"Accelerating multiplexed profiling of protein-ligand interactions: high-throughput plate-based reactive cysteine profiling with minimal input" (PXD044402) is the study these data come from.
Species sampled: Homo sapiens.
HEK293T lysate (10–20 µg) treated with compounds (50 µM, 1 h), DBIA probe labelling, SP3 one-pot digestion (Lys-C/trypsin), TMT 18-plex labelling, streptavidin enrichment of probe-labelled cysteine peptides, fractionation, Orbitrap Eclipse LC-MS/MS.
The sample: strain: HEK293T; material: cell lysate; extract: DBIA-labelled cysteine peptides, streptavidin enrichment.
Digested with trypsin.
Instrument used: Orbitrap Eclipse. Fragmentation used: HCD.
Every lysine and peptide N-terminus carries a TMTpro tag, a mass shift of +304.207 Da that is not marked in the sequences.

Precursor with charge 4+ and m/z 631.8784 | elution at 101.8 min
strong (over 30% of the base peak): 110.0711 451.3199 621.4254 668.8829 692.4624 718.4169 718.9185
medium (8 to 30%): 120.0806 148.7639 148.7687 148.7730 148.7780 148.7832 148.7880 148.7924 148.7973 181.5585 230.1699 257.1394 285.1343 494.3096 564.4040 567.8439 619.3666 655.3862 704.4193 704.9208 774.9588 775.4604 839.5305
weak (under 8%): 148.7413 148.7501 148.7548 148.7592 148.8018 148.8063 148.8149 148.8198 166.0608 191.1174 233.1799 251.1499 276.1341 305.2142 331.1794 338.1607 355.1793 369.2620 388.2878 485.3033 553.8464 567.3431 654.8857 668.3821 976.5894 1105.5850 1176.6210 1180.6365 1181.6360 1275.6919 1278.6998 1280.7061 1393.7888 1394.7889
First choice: KYSFMAVIHFAGLK (0.99)
Molecular formula: C102[13C]21H193N21[15N]6O26S; Error: -0.5 ppm; Matched intensity: 65%; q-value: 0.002; Protein match: UDP-glucose 4-epimerase (GALE, Q14376); Location: 79-92; Neutral mass: 2523.484 Da
Matched peaks:
110.0711 imm(H)
120.0806 imm(F)
251.1499 int. IH
257.1394 int. HF-CO
276.1341 int. FAG
285.1343 int. HF
305.2142 tag ion
369.2620 b1++
451.3199 y1+
485.3033 b3-H2O++
494.3096 b3++
564.4040 y2+
567.8439 b4++
621.4254 y3+
668.8829 b6++
692.4624 y4+
718.4169 b7++
718.9185 b7++ isotope
774.9588 b8++
775.4604 b8++ isotope
839.5305 y5+
976.5894 y6+